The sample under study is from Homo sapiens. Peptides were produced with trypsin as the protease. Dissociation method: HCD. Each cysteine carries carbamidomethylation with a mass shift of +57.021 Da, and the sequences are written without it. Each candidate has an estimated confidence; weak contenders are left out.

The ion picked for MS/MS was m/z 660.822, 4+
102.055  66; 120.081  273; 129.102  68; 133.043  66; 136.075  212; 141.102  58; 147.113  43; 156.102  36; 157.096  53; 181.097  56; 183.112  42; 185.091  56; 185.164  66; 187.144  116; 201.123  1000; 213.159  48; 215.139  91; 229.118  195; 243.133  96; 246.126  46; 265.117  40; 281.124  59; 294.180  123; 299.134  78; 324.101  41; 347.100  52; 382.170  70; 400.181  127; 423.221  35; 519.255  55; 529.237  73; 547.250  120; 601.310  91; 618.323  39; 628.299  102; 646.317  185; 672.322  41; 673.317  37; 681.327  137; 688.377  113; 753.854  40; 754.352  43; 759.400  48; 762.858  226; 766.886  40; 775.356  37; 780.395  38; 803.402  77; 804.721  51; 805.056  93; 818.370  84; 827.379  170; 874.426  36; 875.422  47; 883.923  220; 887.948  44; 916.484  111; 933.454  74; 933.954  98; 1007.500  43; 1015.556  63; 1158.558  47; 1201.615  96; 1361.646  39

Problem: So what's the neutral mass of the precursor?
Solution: That works out to 2639.259 Da: (m/z − 1.00728) × 4.

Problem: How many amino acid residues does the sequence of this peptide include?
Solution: 22 amino acid residues.

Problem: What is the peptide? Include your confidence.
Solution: DLPSNTFVLEYCGEVLDHKEFK
Certainty: 0.99

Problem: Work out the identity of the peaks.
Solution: E immonium (102.055) | F immonium (120.081) | y1-H2O (129.102) | C(cam) immonium (133.043) | Y immonium (136.075) | y1 (147.113) | internal-PS-CO (157.096) | internal-PS (185.091) | internal-VL-CO (185.164) | a2 (201.123) | internal-VL (213.159) | internal-LE-CO (215.139) | b2 (229.118) | internal-LE (243.133) | internal-PSN-H2O (281.124) | y2 (294.180) | internal-PSN (299.134) | internal-YC (324.101) | internal-CGE (347.100) | internal-PSNT (400.181) | y3 (423.221) | internal-PSNTF (547.250) | y10++ (601.310) | internal-PSNTFV (646.317) | y11-H2O++ (672.322) | y11++ (681.327) | y5 (688.377) | y12-H2O++ (753.854) | y12-NH3++ (754.352) | y12++ (762.858) | b7 (775.356) | y6 (803.402) | y20+++ (804.721) | y20+++ M+1 (805.056) | y13-H2O++ (818.370) | y13++ (827.379) | b8 (874.426) | y14++ (883.923) | y7 (916.484) | y15++ (933.454) | y15++ M+1 (933.954) | y8 (1015.556) | y10 (1201.615) | y11 (1361.646)

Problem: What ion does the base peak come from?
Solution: The ion at m/z 201.123 is a2, corresponding to the first 2 residues (DL), charge 1+, minus CO.

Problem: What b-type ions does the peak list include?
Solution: b2, b7 and b8.

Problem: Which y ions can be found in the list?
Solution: y1, y2, y3, y5, y6, y7, y8, y10, y11, y12, y13, y14, y15 and y20.

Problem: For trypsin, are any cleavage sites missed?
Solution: 1 left uncut: after K19.